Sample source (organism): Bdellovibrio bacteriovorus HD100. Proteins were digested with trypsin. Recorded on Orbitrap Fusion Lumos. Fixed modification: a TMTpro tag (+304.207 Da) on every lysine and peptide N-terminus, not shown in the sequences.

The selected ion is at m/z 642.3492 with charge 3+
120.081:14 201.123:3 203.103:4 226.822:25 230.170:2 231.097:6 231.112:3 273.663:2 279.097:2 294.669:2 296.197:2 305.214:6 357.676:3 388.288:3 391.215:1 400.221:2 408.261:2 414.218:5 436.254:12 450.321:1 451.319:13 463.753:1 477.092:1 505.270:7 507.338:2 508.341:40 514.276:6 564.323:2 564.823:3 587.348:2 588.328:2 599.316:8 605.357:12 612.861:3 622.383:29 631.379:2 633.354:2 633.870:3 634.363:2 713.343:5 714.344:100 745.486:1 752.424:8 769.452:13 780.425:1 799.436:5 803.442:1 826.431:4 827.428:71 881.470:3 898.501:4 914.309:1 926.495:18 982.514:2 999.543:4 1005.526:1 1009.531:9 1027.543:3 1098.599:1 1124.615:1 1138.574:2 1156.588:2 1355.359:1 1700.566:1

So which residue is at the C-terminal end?
The residue is lysine (K).

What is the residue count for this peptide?
Peptide length = 11 residues.

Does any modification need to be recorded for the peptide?
No reportable modification.

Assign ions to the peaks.
451.319 -> y1; 508.341 -> y2; 622.383 -> y3; 769.452 -> y4; 898.501 -> y5; 999.543 -> y6; 1098.599 -> y7; 436.254 -> b1; 599.316 -> b2; 714.344 -> b3; 827.428 -> b4; 926.495 -> b5; 1027.543 -> b6; 1156.588 -> b7; 605.357 -> y3-NH3; 752.424 -> y4-NH3; 881.470 -> y5-NH3; 982.514 -> y6-NH3; 1009.531 -> b6-H2O; 1138.574 -> b7-H2O; 408.261 -> a1; 799.436 -> a4; 201.123 -> int. VT; 203.103 -> int. TE-CO; 231.097 -> int. TE; 279.097 -> int. YD; 120.081 -> imm. F; 305.214 -> cleaved tag

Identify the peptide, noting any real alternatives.
MYDIVTEFNGK (99%)

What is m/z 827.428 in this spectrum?
At m/z 827.428 the ion is b4, which denotes the first 4 residues (MYDI), charge 1+.

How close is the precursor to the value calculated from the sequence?
Theoretical m/z 642.3493; mass error -0.2 ppm.

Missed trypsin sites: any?
None.

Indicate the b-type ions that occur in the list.
b1, b2, b3, b4, b5, b6 and b7.